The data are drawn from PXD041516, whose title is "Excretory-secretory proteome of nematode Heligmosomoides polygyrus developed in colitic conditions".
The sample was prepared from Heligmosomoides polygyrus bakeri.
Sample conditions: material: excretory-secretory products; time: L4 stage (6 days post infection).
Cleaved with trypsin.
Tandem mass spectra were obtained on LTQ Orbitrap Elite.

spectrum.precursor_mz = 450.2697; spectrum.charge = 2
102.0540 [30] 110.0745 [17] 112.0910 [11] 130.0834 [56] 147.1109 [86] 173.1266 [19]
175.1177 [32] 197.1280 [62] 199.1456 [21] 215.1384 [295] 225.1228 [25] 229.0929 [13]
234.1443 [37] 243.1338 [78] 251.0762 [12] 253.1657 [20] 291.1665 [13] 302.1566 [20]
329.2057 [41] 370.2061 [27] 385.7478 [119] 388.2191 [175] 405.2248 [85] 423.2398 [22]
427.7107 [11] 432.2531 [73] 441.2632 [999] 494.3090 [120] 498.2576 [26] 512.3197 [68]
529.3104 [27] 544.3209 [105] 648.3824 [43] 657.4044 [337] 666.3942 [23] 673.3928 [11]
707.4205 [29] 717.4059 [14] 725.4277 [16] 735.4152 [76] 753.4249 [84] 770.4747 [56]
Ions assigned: {"147.1109": "y1 +K", "234.1443": "y2 +S", "291.1665": "y3 +G", "388.2191": "y4 +P", "544.3209": "y5 +R", "657.4044": "y6 +L", "329.2057": "y6^2+", "385.7478": "y7^2+ +L", "243.1338": "b2 +EL", "512.3197": "b4 +LR", "666.3942": "b6 +PG", "753.4249": "b7 +S", "370.2061": "y4-H2O", "225.1228": "b2-H2O", "494.3090": "b4-H2O", "648.3824": "b6-H2O", "735.4152": "b7-H2O", "102.0540": "a1", "215.1384": "a2", "725.4277": "a7", "441.2632": "prec-H2O^2+"}
Hits:
1. ELLRPGSK - 99%
PTMs: none
Elemental formula: C39H70N12O12
Monoisotopic mass: 898.5236 Da
Error: +1.4 ppm
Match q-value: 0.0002
Protein: Inhibitor_I29 domain-containing protein (HPBE_LOCUS856, A0A183F3W3)
Position in protein: 55-62
Precursor neutral mass: 898.525 Da
Peptide ends: one end was not made by the enzyme
Order not shown by the fragments: none